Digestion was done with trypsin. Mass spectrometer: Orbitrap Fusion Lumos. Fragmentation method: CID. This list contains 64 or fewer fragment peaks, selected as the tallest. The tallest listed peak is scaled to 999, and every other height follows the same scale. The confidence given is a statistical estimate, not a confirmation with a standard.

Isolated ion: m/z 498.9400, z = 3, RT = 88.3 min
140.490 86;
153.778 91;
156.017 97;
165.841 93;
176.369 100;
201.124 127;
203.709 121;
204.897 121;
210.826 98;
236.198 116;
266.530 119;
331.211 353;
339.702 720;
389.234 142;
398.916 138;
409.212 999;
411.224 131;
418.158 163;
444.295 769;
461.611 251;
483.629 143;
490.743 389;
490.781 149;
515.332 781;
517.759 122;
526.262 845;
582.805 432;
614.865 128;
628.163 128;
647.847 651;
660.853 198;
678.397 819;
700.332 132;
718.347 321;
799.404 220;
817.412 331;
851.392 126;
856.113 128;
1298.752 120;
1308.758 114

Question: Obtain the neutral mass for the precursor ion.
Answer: Result 1493.798 Da; calc: (m/z − 1.00728) × 3.

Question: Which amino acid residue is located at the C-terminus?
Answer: Arginine, R.

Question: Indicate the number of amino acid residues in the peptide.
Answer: Number of residues: 13.

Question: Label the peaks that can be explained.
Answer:
331.211	y2+
444.295	y3+
515.332	y4+
678.397	y5+
339.702	y5++
389.234	y6++
647.847	y11++
201.124	b2+
718.347	b7+
817.412	b8+
660.853	b12++
700.332	b7-H2O+
799.404	b8-H2O+

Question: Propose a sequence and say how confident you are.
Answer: TVTAMDVVYALK[Formyl]R
Certainty: probable, 90%
Not ruled out: none

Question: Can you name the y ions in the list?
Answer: y2, y3, y4, y5, y6 and y11.

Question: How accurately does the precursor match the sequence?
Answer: With a calculated m/z of 498.9377, the error comes to +4.7 ppm.

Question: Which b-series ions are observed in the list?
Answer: b2, b7, b8 and b12.

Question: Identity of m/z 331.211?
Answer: The ion at m/z 331.211 is y2+, corresponding to the last 2 residues (KR), charge 1+.